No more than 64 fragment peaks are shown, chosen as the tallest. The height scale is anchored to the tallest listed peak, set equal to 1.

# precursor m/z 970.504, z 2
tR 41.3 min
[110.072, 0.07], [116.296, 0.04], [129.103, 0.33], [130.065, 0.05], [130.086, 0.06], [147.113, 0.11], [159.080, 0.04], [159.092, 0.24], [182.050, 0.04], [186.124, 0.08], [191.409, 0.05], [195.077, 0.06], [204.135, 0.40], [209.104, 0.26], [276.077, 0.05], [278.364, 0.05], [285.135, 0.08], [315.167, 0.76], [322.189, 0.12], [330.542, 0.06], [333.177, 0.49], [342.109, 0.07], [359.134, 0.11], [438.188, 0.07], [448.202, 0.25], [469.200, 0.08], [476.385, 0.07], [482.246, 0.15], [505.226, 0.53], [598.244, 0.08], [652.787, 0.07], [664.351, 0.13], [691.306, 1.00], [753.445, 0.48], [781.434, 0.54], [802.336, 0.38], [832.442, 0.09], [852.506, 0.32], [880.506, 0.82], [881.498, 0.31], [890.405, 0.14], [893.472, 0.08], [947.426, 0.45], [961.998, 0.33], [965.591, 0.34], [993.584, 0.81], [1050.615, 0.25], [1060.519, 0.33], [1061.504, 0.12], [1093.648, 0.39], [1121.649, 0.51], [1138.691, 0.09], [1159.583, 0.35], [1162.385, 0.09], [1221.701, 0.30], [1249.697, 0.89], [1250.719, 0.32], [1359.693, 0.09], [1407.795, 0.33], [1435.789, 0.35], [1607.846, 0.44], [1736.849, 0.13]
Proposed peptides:
#1 PGGNRVTVVLGAQWGDEGK: firm, 98%
Monoisotopic mass: 1938.9912 Da | Share of listed intensity explained: 82% | Order not shown by the fragments: P1-G2, G3-R5, T7-V8
Ions assigned: y1 147.113; y2 204.135; y3 333.177; y4 448.202; y5 505.226; y6 691.306; y8 890.405; y9 947.426; y10 1060.519; y11 1159.583; y13 1359.693; y17^2 893.472; b5 482.246; b8 781.434; b9 880.506; b10 993.584; b11 1050.615; b12 1121.649; b13 1249.697; b14 1435.789; b16 1607.846; b17 1736.849; y1-H2O 129.103; y1-NH3 130.086; y2-H2O 186.124; y3-H2O 315.167; y7-NH3 802.336; b7-H2O 664.351; a9 852.506; a10 965.591; a12 1093.648; a13 1221.701; a14 1407.795; parent-NH3^2 961.998; int. WGD 359.134; immonium W 159.092

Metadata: Material from Homo sapiens was analysed. The sample was digested using trypsin. The peptide ions were fragmented by HCD.